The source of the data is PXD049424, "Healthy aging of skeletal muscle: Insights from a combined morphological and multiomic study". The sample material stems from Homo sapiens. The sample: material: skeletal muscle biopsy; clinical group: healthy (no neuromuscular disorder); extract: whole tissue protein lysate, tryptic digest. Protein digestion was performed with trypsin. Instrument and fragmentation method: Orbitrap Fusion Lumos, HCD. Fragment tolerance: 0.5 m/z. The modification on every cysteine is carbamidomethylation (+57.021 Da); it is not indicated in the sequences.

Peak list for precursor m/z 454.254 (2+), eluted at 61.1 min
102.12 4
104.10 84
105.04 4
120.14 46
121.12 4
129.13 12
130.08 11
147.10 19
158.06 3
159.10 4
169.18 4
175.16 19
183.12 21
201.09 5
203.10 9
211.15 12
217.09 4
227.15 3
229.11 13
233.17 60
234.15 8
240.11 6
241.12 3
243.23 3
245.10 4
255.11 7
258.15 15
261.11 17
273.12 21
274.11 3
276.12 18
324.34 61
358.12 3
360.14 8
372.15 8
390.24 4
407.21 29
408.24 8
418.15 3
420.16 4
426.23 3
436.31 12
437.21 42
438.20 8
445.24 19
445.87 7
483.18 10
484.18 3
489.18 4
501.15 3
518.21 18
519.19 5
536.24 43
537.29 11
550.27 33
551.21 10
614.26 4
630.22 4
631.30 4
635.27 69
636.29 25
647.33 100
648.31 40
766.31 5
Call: SGKVFQNK
Certainty: 0.80
Close rivals: FLPLFDR (prob. 0.05); other (prob. 0.15)
The fragments do not clearly separate these candidates.
Measured neutral mass: 906.493 Da
Annotated peaks (top candidate):
147.10 → y1 +K
261.11 → y2 +N
536.24 → y4 +FQ
635.27 → y5 +V
273.12 → b3 +SGK
647.33 → b6 +VFQ
324.34 → b6++
129.13 → y1-H2O
518.21 → y4-H2O
255.11 → b3-H2O
501.15 → b5-H2O
630.22 → b6-NH3
245.10 → a3
445.24 → precursor-H2O++
120.14 → immonium F
537.29 → y4 iso1
636.29 → y5 iso1
648.31 → b6 iso1